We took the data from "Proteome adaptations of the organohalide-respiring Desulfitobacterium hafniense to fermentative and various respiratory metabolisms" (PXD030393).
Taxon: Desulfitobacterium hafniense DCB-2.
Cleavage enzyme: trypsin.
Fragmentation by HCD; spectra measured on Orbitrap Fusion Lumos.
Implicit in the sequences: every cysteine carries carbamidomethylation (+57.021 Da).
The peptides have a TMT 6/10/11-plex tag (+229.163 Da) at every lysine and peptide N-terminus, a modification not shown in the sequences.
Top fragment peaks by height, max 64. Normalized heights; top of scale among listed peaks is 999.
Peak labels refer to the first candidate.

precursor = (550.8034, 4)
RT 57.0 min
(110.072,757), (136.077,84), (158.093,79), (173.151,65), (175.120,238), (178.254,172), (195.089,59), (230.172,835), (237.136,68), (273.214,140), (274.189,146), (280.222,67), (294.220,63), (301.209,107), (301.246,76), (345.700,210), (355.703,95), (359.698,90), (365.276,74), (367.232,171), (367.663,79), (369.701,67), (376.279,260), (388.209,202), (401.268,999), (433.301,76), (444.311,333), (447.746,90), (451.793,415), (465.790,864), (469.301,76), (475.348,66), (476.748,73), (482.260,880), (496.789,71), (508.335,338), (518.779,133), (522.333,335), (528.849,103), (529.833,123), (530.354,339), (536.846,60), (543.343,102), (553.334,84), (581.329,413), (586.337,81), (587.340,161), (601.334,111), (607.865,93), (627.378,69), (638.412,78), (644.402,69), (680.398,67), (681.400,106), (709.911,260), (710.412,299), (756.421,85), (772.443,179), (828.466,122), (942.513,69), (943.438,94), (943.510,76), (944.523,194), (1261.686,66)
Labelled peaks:
- 110.072: Imm-H
- 230.172: tag ion
- 359.698: b4²⁺
- 367.232: b1
- 376.279: y1
- 388.209: b5²⁺
- 433.301: y2
- 444.311: y4²⁺
- 482.260: b2
- 530.354: y3
- 553.334: a3
- 581.329: b3
- 1261.686: y7-NH3
Candidate: HDVHGFEM[+15.9949]DKPGK
Reliability: very high, 99%
Modified residues: oxidation on M8
Elemental formula: C89[13C]12H157N22[15N]3O27S
Theoretical neutral mass: 2199.1715 Da
Precursor error: +5.9 ppm
Intensity explained: 36%
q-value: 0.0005
Order taken from the database: F6-D9